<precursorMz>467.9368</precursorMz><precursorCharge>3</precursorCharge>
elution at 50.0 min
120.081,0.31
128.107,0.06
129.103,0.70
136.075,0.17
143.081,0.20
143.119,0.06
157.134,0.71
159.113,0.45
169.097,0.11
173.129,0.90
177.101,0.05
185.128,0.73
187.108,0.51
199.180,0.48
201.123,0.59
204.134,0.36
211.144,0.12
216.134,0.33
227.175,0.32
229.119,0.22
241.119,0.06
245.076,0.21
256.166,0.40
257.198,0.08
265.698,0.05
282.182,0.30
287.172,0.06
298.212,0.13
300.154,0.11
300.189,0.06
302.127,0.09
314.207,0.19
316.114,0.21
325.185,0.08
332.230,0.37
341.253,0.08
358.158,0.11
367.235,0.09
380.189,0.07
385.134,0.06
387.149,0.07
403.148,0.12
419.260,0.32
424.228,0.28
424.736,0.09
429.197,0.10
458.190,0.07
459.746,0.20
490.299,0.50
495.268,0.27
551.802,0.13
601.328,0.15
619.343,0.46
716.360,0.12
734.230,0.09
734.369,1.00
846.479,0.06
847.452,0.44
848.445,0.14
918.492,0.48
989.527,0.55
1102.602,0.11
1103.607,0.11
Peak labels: 734.369 [y6]; 173.129 [internal SI-CO]; 185.128 [internal LA]; 157.134 [internal LA-CO]; 201.123 [internal SI]; 989.527 [y9]; 187.108 [b2]; 490.299 [y4]; 199.180 [internal IL-CO]; 918.492 [y8]; 619.343 [y5]; 159.113 [a2]; 847.452 [y7]; 256.166 [internal LAA]; 332.230 [y2]; 204.134 [y1]; 216.134 [internal SK]; 419.260 [y3]; 227.175 [internal IL]; 282.182 [b3-H2O]; 424.228 [y7(2+)]; 495.268 [y9(2+)]; 229.119 [internal ID]; 316.114 [internal DEA]; 245.076 [internal DE]; 459.746 [y8(2+)]; 143.081 [internal AA]; 314.207 [internal SIL]; 601.328 [y5-H2O]; 298.212 [internal ILA]; 551.802 [y10(2+)]; 716.360 [y6-H2O]; 403.148 [internal DEAS]; 1103.607 [y10 13C]; 1102.602 [y10]; 300.154 [internal AID]; 169.097 [b2-H2O]; 358.158 [internal IDE]; 429.197 [internal AIDE]; 300.189 [b3]; 287.172 [internal ASK]
Peptide call: VSILAAIDEASKK(cam)
Conf.: tentative
Other contenders: VSILAAIDEASK(cam)K - doubtful
Observed mass: 1400.789 Da

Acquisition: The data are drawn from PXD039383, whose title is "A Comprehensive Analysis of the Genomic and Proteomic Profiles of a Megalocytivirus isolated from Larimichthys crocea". Species of origin: Megalocytivirus sp. Genome sequencing and label-free proteomics of a megalocytivirus strain isolated from large yellow croaker, aimed at cataloguing the viral proteins. One run analyses the supernatant of virus-infected MFF-1 cells and one analyses sucrose-gradient purified virions. Experimental condition: strain: FD201807; material: supernatant of virus-infected cells; genome: OQ475017. Digested with trypsin. Fragmentation: HCD; instrument: Q Exactive HF.